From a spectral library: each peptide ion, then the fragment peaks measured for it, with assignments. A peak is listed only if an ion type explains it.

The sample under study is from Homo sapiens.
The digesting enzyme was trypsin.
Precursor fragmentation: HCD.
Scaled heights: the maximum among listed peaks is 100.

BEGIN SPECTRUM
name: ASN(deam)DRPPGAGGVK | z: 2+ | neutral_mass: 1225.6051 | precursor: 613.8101
129.102 62 "y1-H2O"
130.086 55 "y1-NH3"
147.113 100 "y1"
246.181 15 "y2"
343.198 20 "y4-NH3"
360.225 15 "y4"
419.748 39 "y9^2+"
477.262 79 "y10^2+"
534.775 29 "y11^2+"
545.232 31 "b5"
578.292 21 "y12^2+"
585.337 16 "y7"
604.804 15 "precursor-H2O^2+"
682.388 46 "y8"
924.417 15 "b10"
981.438 94 "b11"
1052.511 88 "a12"
1068.542 14 "y11"
1080.508 32 "b12"
END SPECTRUM
Confidence: 99%

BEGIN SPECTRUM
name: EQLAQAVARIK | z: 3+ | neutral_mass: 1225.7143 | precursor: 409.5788
101.071 22 "imm(Q)"
102.054 31 "a1"
129.101 20 "y1-H2O"
130.085 16 "y1-NH3"
147.113 37 "y1"
157.133 16 "int(LA-CO)"
185.127 18 "int(LA)"
200.104 27 "int(AQ)"
240.098 56 "b2-H2O"
258.107 26 "b2"
293.705 14 "y5^2+"
313.186 14 "int(QLA)"
384.739 65 "y7-NH3^2+"
393.255 34 "y7^2+"
420.259 15 "y8-NH3^2+"
424.219 14 "b4-H2O"
428.771 60 "y8^2+"
485.314 29 "y9^2+"
487.334 86 "y4"
540.826 18 "y10-NH3^2+"
586.403 59 "y5"
657.439 100 "y6"
768.471 25 "y7-NH3"
785.496 31 "y7"
856.533 22 "y8"
END SPECTRUM
Confidence: 99%

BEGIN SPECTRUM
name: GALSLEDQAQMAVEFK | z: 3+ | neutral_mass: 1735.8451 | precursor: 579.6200
120.081 16 "imm(F)"
129.066 16 "b2"
129.103 17 "y1-H2O"
130.086 10 "y1-NH3"
143.118 13 "int(AV-CO)"
147.113 20 "y1"
171.113 11 "int(AV)"
173.129 40 "int(LS-CO)"
200.103 13 "int(QA)"
201.124 34 "int(LS)"
242.150 18 "b3"
243.133 12 "int(LE)"
244.092 21 "int(DQ)"
294.181 69 "y2"
300.155 12 "int(AVE)"
311.171 25 "b4-H2O"
329.182 15 "b4"
405.214 39 "y3-H2O"
417.713 13 "y7-H2O^2+"
423.225 34 "y3"
431.197 9 "int(MAVE)"
522.292 38 "y4"
593.330 80 "y5"
686.334 15 "b7"
724.370 100 "y6"
814.396 9 "b8"
835.402 39 "y7-NH3"
852.429 42 "y7"
885.435 11 "b9"
923.466 33 "y8"
1166.552 14 "y10"
1295.594 9 "y11"
END SPECTRUM
Confidence: 99%